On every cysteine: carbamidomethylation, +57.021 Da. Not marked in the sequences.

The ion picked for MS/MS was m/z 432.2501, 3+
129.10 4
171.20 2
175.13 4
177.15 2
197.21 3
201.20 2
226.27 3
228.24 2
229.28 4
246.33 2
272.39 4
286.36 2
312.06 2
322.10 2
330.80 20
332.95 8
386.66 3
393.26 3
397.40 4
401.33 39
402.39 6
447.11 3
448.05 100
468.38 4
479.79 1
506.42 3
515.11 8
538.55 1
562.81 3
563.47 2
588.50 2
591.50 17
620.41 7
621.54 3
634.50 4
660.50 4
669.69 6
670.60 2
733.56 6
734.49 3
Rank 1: LGDDPKAPQLIK
Match confidence: 98%
Could also be: -
Theoretical neutral mass: 1293.7293 Da
Error: -0.6 ppm
Share of listed intensity explained: 56%
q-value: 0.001
Peaks accounted for:
129.10 4 y1-H2O
171.20 2 b2
175.13 4 ?
177.15 2 ?
197.21 3 ?
201.20 2 ?
226.27 3 ?
228.24 2 ?
229.28 4 ?
246.33 2 ?
272.39 4 ?
286.36 2 ?
312.06 2 ?
322.10 2 ?
330.80 20 ?
332.95 8 ?
386.66 3 ?
393.26 3 ?
397.40 4 ?
401.33 39 b4
402.39 6 b4 isotope
447.11 3 ?
448.05 100 y8++
468.38 4 ?
479.79 1 ?
506.42 3 ?
515.11 8 ?
538.55 1 ?
562.81 3 y10++
563.47 2 ?
588.50 2 ?
591.50 17 y11++
620.41 7 ?
621.54 3 ?
634.50 4 ?
660.50 4 ?
669.69 6 ?
670.60 2 ?
733.56 6 ?
734.49 3 ?

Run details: The digest was prepared with trypsin. Mass spectrometer: LTQ Orbitrap Velos. Fragment tolerance: 0.5 m/z.